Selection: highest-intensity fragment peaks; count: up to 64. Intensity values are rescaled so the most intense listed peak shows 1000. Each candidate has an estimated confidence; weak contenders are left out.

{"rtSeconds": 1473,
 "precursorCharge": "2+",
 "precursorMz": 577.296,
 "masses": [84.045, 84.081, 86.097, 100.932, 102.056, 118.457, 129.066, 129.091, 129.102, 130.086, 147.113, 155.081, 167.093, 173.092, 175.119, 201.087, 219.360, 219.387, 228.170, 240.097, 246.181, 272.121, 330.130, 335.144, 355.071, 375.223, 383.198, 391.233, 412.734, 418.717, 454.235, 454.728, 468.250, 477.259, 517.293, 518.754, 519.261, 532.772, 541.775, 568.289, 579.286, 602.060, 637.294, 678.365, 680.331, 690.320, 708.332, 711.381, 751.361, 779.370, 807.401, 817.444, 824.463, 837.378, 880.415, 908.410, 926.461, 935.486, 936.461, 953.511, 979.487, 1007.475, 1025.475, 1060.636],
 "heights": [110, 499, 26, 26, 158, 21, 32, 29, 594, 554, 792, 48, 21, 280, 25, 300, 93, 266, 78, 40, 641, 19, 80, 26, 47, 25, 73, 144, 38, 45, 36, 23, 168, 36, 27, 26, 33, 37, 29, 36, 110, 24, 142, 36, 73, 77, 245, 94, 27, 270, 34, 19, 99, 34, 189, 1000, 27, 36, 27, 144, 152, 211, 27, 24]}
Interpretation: AEELH[Carbamidomethyl]AAEVK (prob. 90%)
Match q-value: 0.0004
Neutral mass: 1152.577 Da
Fragment matches: y1 = 147.113, y2 = 246.181, y3 = 375.223, y5 = 517.293, y6 = 711.381, y7 = 824.463, y7++ = 412.734, y8 = 953.511, y8++ = 477.259, y9++ = 541.775, b2 = 201.087, b3 = 330.130, b5 = 637.294, b6 = 708.332, b7 = 779.370, b8 = 908.410, b9 = 1007.475, y1-H2O = 129.102, y1-NH3 = 130.086, y2-H2O = 228.170, y8-H2O = 935.486, y8-H2O++ = 468.250, y9-H2O++ = 532.772, b6-H2O = 690.320, a2 = 173.092, a6 = 680.331, a8 = 880.415, a9 = 979.487, precursor-H2O++ = 568.289, immonium E-H2O = 84.045, immonium K-NH3 = 84.081, immonium L/I = 86.097, immonium E = 102.056

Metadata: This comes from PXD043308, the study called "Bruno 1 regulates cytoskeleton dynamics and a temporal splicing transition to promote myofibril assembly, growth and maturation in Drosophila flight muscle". Material from Drosophila melanogaster was analysed. The sample was digested using trypsin. Spectra from Q Exactive HF, fragmentation method HCD.